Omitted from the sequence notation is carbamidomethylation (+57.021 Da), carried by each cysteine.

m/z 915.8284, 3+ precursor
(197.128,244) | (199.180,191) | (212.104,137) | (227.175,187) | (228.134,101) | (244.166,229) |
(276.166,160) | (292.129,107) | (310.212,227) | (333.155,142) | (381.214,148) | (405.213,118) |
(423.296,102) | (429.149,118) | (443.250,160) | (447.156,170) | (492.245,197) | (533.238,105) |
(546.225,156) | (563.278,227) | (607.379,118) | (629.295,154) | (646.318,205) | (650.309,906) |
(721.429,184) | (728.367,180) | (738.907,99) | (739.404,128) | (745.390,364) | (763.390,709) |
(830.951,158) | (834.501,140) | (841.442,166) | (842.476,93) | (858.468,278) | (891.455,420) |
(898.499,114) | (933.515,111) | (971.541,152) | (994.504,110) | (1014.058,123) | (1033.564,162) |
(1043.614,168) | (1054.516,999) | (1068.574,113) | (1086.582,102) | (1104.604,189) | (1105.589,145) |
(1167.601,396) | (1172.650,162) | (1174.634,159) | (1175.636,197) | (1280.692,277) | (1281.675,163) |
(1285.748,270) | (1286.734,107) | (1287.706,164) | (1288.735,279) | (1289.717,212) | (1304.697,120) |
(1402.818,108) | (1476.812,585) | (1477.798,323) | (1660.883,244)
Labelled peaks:
ion	m/z
y2 +TR	276.17
y3 +E	405.21
y4 +S	492.25
y5 +A	563.28
y6 +S	650.31
y7 +I	763.39
y8 +Q	891.46
y9 +Y	1054.52
y10 +I	1167.60
y11 +L	1280.69
y13 +PV	1476.81
y13^2+	738.91
y15 +PS	1660.88
y15^2+	830.95
b3 +ANF	333.16
b5 +AE	533.24
b6 +L	646.32
b7 +V	745.39
b8 +L	858.47
b9 +L	971.54
b6-17	629.30
b7-17	728.37
b8-17	841.44
b10-17	1068.57
PV internal	197.13
LL-28 internal	199.18
NP internal	212.10
LL internal	227.18
LN internal	228.13
YQ internal	292.13
PVL internal	310.21
PSPV internal	381.21
PVLI internal	423.30
PSPVLI internal	607.38
y13^2+ M+1	739.40
Likeliest peptide: ANFAELVLLNPSPVLIYQISASETR [99%]
Modifications: none
Calculated mass: 2744.4749 Da
Error: -4.2 ppm
Intensity explained: 66%
Backbone bonds with an ion: 18 of 24
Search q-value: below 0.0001
Protein match: Squalene monooxygenase (Sqle, A0A8C2LVW3)
Position in protein: 321-345
Neutral mass: 2744.463 Da

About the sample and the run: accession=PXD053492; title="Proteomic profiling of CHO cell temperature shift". The material is from Cricetulus griseus. Sample details: strain: CHO-K1 (monoclonal antibody producing); material: cells; medium: SFM-II; treatment: 37 °C (no shift). Digest: trypsin. Recorded with HCD fragmentation (instrument: Orbitrap Eclipse).